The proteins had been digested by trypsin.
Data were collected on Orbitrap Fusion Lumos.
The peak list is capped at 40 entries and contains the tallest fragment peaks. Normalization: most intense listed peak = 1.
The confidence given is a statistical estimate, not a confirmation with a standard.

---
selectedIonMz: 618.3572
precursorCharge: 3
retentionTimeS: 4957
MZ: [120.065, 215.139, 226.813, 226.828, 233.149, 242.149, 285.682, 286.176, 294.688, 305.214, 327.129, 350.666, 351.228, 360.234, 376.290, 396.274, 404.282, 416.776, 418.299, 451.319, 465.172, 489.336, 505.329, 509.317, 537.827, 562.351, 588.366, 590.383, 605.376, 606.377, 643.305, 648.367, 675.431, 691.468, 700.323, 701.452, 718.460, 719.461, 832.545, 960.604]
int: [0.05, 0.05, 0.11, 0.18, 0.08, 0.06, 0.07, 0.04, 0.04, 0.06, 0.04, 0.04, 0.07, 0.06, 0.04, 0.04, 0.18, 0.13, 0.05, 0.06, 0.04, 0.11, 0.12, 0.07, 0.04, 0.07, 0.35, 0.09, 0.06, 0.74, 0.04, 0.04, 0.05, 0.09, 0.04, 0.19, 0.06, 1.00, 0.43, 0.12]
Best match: (+304.21)-VTTIIQGGTSSVTALT (prob. 99%)
Mass error: +1.1 ppm | Explained intensity: 69% | Bonds covered: 8 of 15 | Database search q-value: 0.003 | Residues the ladder does not order: G7-A14
Explained peaks:
y(1)	120.065
y(2)	233.149
b(1)	404.282
b(2)	505.329
b(3)	606.377
b(4)	719.461
b(5)	832.545
b(6)	960.604
y(2)-H2O	215.139
y(3)-H2O	286.176
b(3)-H2O	588.366
b(4)-H2O	701.452
a(1)	376.290
a(4)	691.468
internal IQ	242.149
intact tag	305.214